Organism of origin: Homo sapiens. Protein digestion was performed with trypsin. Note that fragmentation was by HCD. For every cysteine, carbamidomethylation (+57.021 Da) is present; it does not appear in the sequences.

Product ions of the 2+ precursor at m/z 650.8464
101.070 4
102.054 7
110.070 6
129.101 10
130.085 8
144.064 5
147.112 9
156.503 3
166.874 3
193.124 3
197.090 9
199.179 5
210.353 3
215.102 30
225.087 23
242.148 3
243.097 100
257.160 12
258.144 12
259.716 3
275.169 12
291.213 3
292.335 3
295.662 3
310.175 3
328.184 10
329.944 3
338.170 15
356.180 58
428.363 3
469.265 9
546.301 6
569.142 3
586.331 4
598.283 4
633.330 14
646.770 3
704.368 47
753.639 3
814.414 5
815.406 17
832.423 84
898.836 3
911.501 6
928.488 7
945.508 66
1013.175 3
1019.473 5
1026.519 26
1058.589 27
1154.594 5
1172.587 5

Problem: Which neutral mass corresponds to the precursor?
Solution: 1299.678 Da [(m/z − 1.00728) × 2].

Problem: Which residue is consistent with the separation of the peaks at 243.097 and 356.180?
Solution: The gap amounts to 113.083; the matching residue is leucine or isoleucine (L/I) at residue mass 113.084.

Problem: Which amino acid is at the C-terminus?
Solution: Lysine, written K.

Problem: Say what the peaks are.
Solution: 101.070 (imm Q) | 102.054 (imm E) | 129.101 (y(1)-H2O) | 130.085 (y(1)-NH3) | 144.064 (a(1)) | 147.112 (y(1)) | 215.102 (a(2)) | 225.087 (b(2)-H2O) | 242.148 (internal LQ) | 243.097 (b(2)) | 257.160 (y(2)-H2O) | 258.144 (y(2)-NH3) | 275.169 (y(2)) | 328.184 (a(3)) | 338.170 (b(3)-H2O) | 356.180 (b(3)) | 469.265 (b(4)) | 546.301 (y(4)) | 633.330 (y(5)) | 704.368 (y(6)) | 814.414 (y(7)-H2O) | 815.406 (y(7)-NH3) | 832.423 (y(7)) | 911.501 (b(8)) | 928.488 (y(8)-NH3) | 945.508 (y(8)) | 1026.519 (b(9)) | 1058.589 (y(9))

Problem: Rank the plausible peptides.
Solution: [Acetyl]-EALLQASRDQK
Certainty: almost certain, 99%

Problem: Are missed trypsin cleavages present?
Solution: 1 missed, following R8.

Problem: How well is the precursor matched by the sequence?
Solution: The error is 0.0 ppm relative to the theoretical m/z of 650.8464.

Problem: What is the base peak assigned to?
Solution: You are looking at b(2) at m/z 243.097, which corresponds to the first 2 residues (EA), charge 1+.